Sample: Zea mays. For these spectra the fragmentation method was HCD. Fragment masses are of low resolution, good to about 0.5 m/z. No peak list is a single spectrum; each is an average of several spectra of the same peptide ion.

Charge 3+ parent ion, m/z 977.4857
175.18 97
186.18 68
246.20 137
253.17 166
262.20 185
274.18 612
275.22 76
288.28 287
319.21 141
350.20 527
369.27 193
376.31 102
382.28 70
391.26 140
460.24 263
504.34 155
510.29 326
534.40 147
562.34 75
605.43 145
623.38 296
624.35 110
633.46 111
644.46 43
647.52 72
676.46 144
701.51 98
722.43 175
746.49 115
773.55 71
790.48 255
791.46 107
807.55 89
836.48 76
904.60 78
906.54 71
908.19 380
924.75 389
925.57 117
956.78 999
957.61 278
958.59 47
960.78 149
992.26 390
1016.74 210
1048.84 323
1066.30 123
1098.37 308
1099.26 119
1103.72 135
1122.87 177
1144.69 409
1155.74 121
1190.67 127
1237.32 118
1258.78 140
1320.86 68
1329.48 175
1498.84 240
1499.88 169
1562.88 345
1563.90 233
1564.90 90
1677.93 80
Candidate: IC(+57.02)WYLVLAPHDPM(+15.99)QSSLLNATLEDK (high, 99%)
PTMs: carbamidomethylation on C2 and oxidation on M13 | Monoisotopic mass: 2929.4354 Da | Explained intensity: 54% | Cleavages seen: 19 of 24 | Stretches of unproven order: I1-C2, P12-Q14, D24-K25
Ions assigned: 246.20: a2; 262.20: y2; 274.18: b2; 391.26: y3; 460.24: b3; 504.34: y4; 510.29: b8^2; 605.43: y5; 623.38: b4; 624.35: b4 13C; 676.46: y6; 790.48: y7; 791.46: y7 13C; 908.19: y16^2; 956.78: y17^2; 992.26: y18^2; 1016.74: y9; 1048.84: y19^2; 1098.37: y20^2; 1103.72: y10; 1190.67: y11; 1329.48: y23^2; 1562.88: y14; 1563.90: y14 13C; 1677.93: y15